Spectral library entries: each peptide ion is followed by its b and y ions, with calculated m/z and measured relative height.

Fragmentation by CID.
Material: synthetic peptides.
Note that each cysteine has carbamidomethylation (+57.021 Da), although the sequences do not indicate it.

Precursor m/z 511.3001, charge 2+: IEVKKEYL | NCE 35
	ion 779.466: 999 [y6]
	ion 445.753: 789 [b7++]
	ion 390.237: 609 [y6++]
	ion 243.134: 599 [b2]
	ion 454.758: 579 [y7++]
	ion 680.398: 310 [y5]
	ion 890.498: 160 [b7]
	ion 552.303: 140 [y4]
	ion 727.435: 130 [b6]
	ion 908.509: 130 [y7]
	ion 295.165: 100 [y2]
	ion 299.700: 90 [b5++]
	ion 342.202: 70 [b3]
	ion 470.297: 40 [b4]
	ion 598.392: 40 [b5]
	ion 424.208: 20 [y3]
	ion 276.655: 10 [y4++]
	ion 364.221: 10 [b6++]

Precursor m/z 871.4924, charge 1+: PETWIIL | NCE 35
	ion 740.398: 999 [b6]
	ion 627.314: 879 [b5]
	ion 514.230: 300 [b4]
	ion 328.150: 70 [b3]
	ion 645.397: 40 [y5]
	ion 544.349: 30 [y4]

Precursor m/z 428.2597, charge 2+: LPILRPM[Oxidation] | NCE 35
	ion 371.718: 999 [y6++]
	ion 419.207: 290 [y3]
	ion 645.375: 200 [y5]
	ion 532.291: 160 [y4]
	ion 211.144: 90 [b2]
	ion 323.191: 60 [y5++]
	ion 324.228: 50 [b3]
	ion 263.106: 40 [y2]
	ion 593.413: 40 [b5]
	ion 742.428: 40 [y6]
	ion 690.466: 20 [b6]
	ion 166.053: 10 [y1]
	ion 266.649: 10 [y4++]

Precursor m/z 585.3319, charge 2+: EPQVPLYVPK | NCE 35
	ion 716.434: 999 [y6]
	ion 408.255: 250 [y7++]
	ion 244.166: 60 [y2]
	ion 343.234: 40 [y3]
	ion 472.284: 40 [y8++]
	ion 815.503: 30 [y7]
	ion 506.297: 20 [y4]
	ion 454.230: 10 [b4]

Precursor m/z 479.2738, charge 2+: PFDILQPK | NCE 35
	ion 713.419: 999 [y6]
	ion 714.382: 290 [b6]
	ion 860.488: 260 [y7]
	ion 360.155: 230 [b3]
	ion 244.166: 220 [y2]
	ion 245.128: 210 [b2]
	ion 598.392: 150 [y5]
	ion 485.308: 90 [y4]
	ion 372.224: 80 [y3]
	ion 586.324: 80 [b5]
	ion 473.239: 60 [b4]

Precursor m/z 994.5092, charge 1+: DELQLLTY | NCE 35
	ion 813.435: 999 [b7]
	ion 712.388: 509 [b6]
	ion 599.304: 190 [b5]
	ion 486.219: 50 [b4]

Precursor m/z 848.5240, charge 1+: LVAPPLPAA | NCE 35
	ion 565.334: 999 [y6]
	ion 591.386: 340 [b6]
	ion 636.372: 190 [y7]
	ion 759.476: 50 [b8]
	ion 468.282: 10 [y5]

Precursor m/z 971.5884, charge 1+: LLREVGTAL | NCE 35
	ion 858.504: 999 [y8]
	ion 840.494: 250 [b8]
	ion 383.277: 100 [b3]
	ion 512.319: 100 [b4]
	ion 745.420: 100 [y7]
	ion 611.388: 60 [b5]
	ion 769.457: 60 [b7]
	ion 668.409: 40 [b6]

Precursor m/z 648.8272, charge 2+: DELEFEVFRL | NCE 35
	ion 583.280: 999 [b9++]
	ion 810.451: 210 [y6]
	ion 435.271: 120 [y3]
	ion 862.383: 100 [b7]
	ion 487.203: 90 [b4]
	ion 534.340: 90 [y4]
	ion 663.382: 90 [y5]
	ion 939.493: 90 [y7]
	ion 1009.451: 80 [b8]
	ion 245.077: 60 [b2]
	ion 288.203: 60 [y2]
	ion 763.314: 60 [b6]
	ion 1052.578: 60 [y8]
	ion 358.161: 50 [b3]
	ion 526.792: 50 [y8++]
	ion 634.272: 50 [b5]
	ion 1165.552: 30 [b9]

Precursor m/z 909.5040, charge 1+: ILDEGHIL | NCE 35
	ion 778.409: 999 [b7]
	ion 665.325: 470 [b6]
	ion 683.336: 60 [y6]
	ion 568.309: 50 [y5]
	ion 439.266: 40 [y4]
	ion 382.245: 20 [y3]
	ion 796.420: 20 [y7]